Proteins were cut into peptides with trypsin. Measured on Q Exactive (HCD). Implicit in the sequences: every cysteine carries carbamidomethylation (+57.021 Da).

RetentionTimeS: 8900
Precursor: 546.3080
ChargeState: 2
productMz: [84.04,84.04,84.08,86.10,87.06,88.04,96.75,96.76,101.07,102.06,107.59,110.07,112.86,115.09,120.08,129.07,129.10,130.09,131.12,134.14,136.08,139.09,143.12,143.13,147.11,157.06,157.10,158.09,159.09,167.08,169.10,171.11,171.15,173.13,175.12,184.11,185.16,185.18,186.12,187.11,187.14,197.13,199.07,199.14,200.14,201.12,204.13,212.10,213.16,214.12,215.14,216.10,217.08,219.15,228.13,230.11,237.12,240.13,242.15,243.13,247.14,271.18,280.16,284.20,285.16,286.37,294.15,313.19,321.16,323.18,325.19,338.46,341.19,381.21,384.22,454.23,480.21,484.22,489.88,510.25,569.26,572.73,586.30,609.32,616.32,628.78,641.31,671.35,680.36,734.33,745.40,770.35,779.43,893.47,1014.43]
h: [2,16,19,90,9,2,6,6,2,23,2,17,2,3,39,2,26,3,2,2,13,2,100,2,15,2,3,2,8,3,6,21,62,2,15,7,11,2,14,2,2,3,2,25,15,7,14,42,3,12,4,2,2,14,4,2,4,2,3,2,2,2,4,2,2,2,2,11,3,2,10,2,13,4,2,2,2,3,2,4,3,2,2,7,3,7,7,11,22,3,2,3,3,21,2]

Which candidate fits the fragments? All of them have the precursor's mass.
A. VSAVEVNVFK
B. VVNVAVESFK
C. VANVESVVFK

Answer: B (VVNVAVESFK).

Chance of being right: 99%
Ions assigned: {"171.15": "a(2)+", "120.08": "Imm-F", "129.10": "y(1)-H2O+", "199.14": "b(2)+", "102.06": "Imm-E", "680.36": "y(6)+", "893.47": "y(8)+", "84.08": "Imm-K-NH3", "84.04": "Imm-E-H2O", "147.11": "y(1)+", "313.19": "b(3)+", "87.06": "Imm-N", "609.32": "y(5)+", "510.25": "y(4)+", "381.21": "y(3)+", "779.43": "y(7)+", "130.09": "y(1)-NH3+", "285.16": "int NVA", "384.22": "int VNVA"}
Probably mixed in: GIPNIEDEENWHGK, 3+, precursor 546.59. Ions: b(2)+ 171.11, y(2)+ 204.13, y(3)+ 341.19, y(5)+ 641.31, y(6)+ 770.35, y(8)+ 1014.43